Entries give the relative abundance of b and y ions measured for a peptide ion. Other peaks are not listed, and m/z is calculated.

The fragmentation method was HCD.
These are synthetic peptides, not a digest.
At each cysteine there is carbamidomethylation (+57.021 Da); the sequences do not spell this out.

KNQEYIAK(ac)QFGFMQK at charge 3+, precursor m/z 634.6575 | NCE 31
m/z 757.370: 100 y6 | m/z 610.302: 72 y5 | m/z 663.310: 51 b5 | m/z 885.429: 50 y7 | m/z 776.394: 48 b6
m/z 847.431: 43 b7 | m/z 136.075: 34 immonium Y | m/z 147.113: 28 y1 | m/z 406.212: 28 y3 | m/z 500.246: 27 b4
m/z 1055.534: 24 y8 | m/z 1017.536: 22 b8 | m/z 1126.571: 22 y9 | m/z 553.280: 19 y4 | m/z 275.171: 16 y2
m/z 830.414: 6 y13^2

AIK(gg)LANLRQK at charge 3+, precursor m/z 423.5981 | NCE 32
m/z 729.437: 100 y6 | m/z 542.833: 62 y8^2 | m/z 842.521: 51 y7 | m/z 421.764: 45 y7^2 | m/z 658.399: 44 y5
m/z 185.128: 21 b2 | m/z 544.357: 20 y4 | m/z 427.266: 19 b3 | m/z 365.222: 18 y6^2 | m/z 431.272: 15 y3
m/z 599.375: 8 y9^2 | m/z 147.113: 7 y1 | m/z 329.703: 6 y5^2 | m/z 275.171: 3 y2 | m/z 540.350: 3 b4
m/z 272.682: 2 y4^2 | m/z 497.811: 1 b8^2 | m/z 611.388: 1 b5

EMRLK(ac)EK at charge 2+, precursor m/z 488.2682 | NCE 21
m/z 423.747: 100 y6^2 | m/z 829.424: 42 b6 | m/z 276.155: 32 y2 | m/z 147.113: 26 y1 | m/z 700.381: 18 b5
m/z 530.276: 3 b4 | m/z 559.345: 3 y4 | m/z 415.215: 2 b6^2 | m/z 417.191: 2 b3 | m/z 715.446: 2 y5

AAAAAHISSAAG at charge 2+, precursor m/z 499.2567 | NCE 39
m/z 143.081: 100 b2 | m/z 147.076: 91 y2 | m/z 493.252: 73 b6 | m/z 606.336: 50 b7 | m/z 780.400: 34 b9
m/z 214.119: 30 b3 | m/z 693.368: 19 b8 | m/z 285.156: 15 b4 | m/z 851.437: 14 b10 | m/z 356.193: 13 b5
m/z 642.321: 4 y7 | m/z 855.432: 4 y10 | m/z 218.114: 3 y3 | m/z 390.704: 2 b9^2 | m/z 713.358: 2 y8
m/z 926.469: 1 y11

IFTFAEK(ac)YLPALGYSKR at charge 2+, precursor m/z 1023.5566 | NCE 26
m/z 891.505: 100 y8 | m/z 1004.589: 36 y9 | m/z 1167.652: 36 y10 | m/z 1337.758: 21 y11 | m/z 893.480: 17 y15^2
m/z 1466.800: 14 y12 | m/z 1042.524: 12 b8 | m/z 610.331: 11 y5 | m/z 175.119: 7 y1 | m/z 1155.609: 6 b9
m/z 362.207: 5 b3 | m/z 879.461: 5 b7 | m/z 1537.837: 5 y13 | m/z 261.160: 4 b2